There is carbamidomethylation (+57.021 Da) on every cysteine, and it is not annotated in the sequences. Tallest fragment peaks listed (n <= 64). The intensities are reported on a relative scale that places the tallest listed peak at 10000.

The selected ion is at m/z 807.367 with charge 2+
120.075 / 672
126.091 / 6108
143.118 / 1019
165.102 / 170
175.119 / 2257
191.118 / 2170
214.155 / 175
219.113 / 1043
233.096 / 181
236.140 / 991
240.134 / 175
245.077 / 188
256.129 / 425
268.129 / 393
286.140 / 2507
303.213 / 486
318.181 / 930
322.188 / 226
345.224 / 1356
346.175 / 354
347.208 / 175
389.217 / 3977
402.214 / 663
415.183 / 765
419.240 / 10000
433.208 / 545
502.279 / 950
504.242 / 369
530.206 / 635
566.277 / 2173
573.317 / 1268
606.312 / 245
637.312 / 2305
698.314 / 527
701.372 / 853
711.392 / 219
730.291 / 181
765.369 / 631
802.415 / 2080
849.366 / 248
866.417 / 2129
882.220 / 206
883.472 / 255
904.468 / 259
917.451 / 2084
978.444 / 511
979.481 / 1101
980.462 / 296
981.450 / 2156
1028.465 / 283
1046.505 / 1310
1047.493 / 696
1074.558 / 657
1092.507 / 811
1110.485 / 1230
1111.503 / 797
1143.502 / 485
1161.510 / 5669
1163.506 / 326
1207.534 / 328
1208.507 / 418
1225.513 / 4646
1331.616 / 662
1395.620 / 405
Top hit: AFK(+42.01)DEDTQAM(+15.99)PFR
Assignment confidence: 0.90
Other candidates: none
PTMs: acetylation on K3 and oxidation on M10 | Bonds covered: 11 of 12 | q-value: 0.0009 | Source protein: Ovalbumin (SERPINB14, P01012) | Protein positions: 188-200 | Organism: Gallus gallus | Order not shown by the fragments: A1-F2
Peak assignments: 126.09: imm. K(ac)-NH3, 143.12: imm. K(ac), 175.12: y1, 191.12: a2, 219.11: b2, 245.08: DE internal, 286.14: K(+42.01)D internal, 318.18: FK(+42.01) internal, 322.19: y2, 389.22: b3, 402.21: y3-NH3, 415.18: K(+42.01)DE internal, 419.24: y3, 433.21: FK(+42.01)D internal, 502.28: y4-CH4SO, 504.24: b4, 530.21: K(+42.01)DED internal, 566.28: y4, 573.32: y5-CH4SO, 637.31: y5, 698.31: y11++, 701.37: y6-CH4SO, 765.37: y6, 802.42: y7-CH4SO, 849.37: b7, 866.42: y7, 917.45: y8-CH4SO, 981.45: y8, 1110.49: y9, 1161.51: y10-CH4SO, 1225.51: y10, 1331.62: y11-CH4SO, 1395.62: y11

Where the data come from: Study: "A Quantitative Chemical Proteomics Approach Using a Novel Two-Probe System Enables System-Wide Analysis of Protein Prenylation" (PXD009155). The study's record names Homo sapiens and Mus musculus. The digestion used trypsin. Spectrometer: Q Exactive.